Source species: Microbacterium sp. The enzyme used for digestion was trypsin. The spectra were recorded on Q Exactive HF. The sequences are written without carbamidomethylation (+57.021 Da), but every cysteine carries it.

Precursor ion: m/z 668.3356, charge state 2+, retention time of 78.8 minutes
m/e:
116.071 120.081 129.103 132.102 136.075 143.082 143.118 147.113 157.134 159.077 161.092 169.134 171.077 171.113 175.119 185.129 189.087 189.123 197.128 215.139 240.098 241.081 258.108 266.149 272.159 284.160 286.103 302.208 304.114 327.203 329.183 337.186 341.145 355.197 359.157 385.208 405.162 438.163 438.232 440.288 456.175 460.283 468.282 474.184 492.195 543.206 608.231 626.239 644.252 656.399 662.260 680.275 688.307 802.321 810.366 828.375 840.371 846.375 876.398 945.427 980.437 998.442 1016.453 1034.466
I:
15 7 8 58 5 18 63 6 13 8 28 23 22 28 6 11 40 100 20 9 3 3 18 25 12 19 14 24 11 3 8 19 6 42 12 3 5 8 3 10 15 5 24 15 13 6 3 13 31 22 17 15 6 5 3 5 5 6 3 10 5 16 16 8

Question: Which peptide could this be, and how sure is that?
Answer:
* STSTDSTPVSAIGL: firm, 99%

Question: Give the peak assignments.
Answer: [(189.123, "y(2)"), (132.102, "y(1)"), (355.197, "internal PVSA"), (189.087, "b(2)"), (171.113, "y(2)-H2O"), (161.092, "a(2)"), (266.149, "internal PVS-H2O"), (468.282, "internal PVSAI"), (302.208, "y(3)"), (169.134, "internal PV-CO"), (656.399, "y(7)"), (171.077, "b(2)-H2O"), (197.128, "internal PV"), (284.160, "internal PVS"), (258.108, "b(3)-H2O"), (662.260, "b(7)-H2O"), (1016.453, "b(11)-H2O"), (680.275, "b(7)"), (474.184, "b(5)-H2O"), (286.103, "internal STD-H2O"), (157.134, "internal AI-CO"), (492.195, "b(5)"), (272.159, "internal SAI"), (359.157, "b(4)-H2O"), (304.114, "internal STD"), (185.129, "internal AI"), (945.427, "b(10)-H2O"), (1034.466, "b(11)"), (329.183, "internal SAIG"), (159.077, "internal SA"), (405.162, "internal TSTD"), (460.283, "y(5)"), (385.208, "internal STPV"), (876.398, "b(9)")]

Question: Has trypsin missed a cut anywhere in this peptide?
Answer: No.

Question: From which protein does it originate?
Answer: DivIVA domain-containing protein (NMQ05_07210, A0ACD4B9V8, Microbacterium maritypicum), residues 185 to 198; number of other genes with the same peptide: 1.

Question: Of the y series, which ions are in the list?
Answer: y1, y2, y3, y5 and y7.

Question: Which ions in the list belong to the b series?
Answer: b2, b5, b7, b9 and b11.